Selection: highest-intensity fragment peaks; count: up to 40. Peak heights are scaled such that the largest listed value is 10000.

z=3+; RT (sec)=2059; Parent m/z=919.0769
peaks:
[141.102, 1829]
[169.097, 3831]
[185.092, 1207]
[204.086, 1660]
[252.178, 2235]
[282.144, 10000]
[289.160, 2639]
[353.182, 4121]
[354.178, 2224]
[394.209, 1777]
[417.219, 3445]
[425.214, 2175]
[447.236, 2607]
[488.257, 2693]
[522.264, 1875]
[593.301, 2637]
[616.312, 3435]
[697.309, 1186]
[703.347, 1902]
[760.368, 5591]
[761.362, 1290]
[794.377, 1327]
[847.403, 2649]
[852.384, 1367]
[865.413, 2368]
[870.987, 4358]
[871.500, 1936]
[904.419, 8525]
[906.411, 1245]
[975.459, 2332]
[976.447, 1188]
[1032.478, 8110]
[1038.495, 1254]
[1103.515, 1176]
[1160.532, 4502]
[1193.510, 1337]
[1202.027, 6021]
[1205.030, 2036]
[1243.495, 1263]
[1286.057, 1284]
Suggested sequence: (ac)-AAPAPGAGAASGGAGC(cam)SGGGAGAGAGSGSGAAGAGGR
Confidence in the match: probable, 90%
Alternatives: none in contention
Modified residues: acetylation on the N-terminus and carbamidomethylation on C16
Molecular formula: C106H171N41O44S
Explained intensity: 72%
Backbone bonds with an ion: 15 of 36
Protein match: F-box/SPRY domain-containing protein 1 (FBXO45, P0C2W1)
Location: 2-38
What each peak is: {"141.102": "internal AP-CO", "169.097": "internal AP", "185.092": "b2", "282.144": "b3", "289.160": "y3", "353.182": "b4", "354.178": "internal PGAGA", "394.209": "internal PAPGA", "417.219": "y5", "425.214": "internal PGAGAA", "488.257": "y6", "616.312": "y8", "703.347": "y9", "760.368": "y10", "847.403": "y11", "904.419": "y12", "975.459": "y13", "1032.478": "y14", "1103.515": "y15", "1160.532": "y16", "1193.510": "y33-NH3²⁺", "1202.027": "y33²⁺", "1286.057": "y35²⁺"}

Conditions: In terms of species, the sample is from Homo sapiens. Experimental condition: extract: whole proteome; method: triplex SILAC (light/medium/heavy), basic reversed-phase fractionation, Q Exactive; silac mix: light lenalidomide 1 uM, medium lenalidomide 10 uM, heavy DMSO; fraction: 12. The enzyme used for digestion was trypsin. Method used for fragmentation: HCD.